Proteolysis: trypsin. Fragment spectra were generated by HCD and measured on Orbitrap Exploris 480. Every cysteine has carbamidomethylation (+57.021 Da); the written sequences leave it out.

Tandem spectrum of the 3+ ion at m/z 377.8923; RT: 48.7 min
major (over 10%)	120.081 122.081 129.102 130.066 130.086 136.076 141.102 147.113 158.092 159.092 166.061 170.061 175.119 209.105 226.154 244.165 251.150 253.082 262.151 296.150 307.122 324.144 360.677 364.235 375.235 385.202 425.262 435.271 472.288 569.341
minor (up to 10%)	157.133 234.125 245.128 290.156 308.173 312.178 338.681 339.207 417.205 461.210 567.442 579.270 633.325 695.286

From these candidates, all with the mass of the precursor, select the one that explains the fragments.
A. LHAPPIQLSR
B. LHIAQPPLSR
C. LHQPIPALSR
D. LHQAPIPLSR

B
Looking at matched b and y ions, we get 4 for A, 8 for B, 4 for C and 5 for D.

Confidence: very high, 99%
Interpreted peaks: y(1) = 175.119; y(2) = 262.151; y(3) = 375.235; y(4) = 472.288; y(5) = 569.341; b(2) = 251.150; b(3) = 364.235; b(4) = 435.271; y(1)-NH3 = 158.092; y(2)-NH3 = 245.128